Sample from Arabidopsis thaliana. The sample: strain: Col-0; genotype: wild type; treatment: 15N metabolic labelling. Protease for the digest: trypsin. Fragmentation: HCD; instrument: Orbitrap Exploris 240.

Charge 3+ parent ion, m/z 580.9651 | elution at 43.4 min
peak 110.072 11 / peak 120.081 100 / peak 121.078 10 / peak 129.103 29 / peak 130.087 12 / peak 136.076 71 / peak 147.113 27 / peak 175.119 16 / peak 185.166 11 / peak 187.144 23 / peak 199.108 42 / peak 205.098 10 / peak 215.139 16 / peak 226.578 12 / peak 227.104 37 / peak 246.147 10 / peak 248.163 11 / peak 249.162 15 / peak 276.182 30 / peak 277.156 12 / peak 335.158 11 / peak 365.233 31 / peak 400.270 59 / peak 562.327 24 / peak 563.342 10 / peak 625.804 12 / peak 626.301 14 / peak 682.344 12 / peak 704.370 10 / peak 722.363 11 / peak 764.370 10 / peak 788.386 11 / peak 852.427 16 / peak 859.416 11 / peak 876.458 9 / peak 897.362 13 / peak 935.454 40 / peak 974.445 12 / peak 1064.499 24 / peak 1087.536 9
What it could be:
1. LTYLYLDHNQFTGR [secure]
Calculated mass: 1739.8631 Da
Backbone bonds with an ion: 8 of 13
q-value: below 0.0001
Matched peaks:
110.072,imm H
120.081,imm F
136.076,imm Y
175.119,y1
187.144,a2
215.139,b2
625.804,y10++
626.301,y10++ isotope
682.344,y11++
722.363,y6
859.416,y7
974.445,y8
1087.536,y9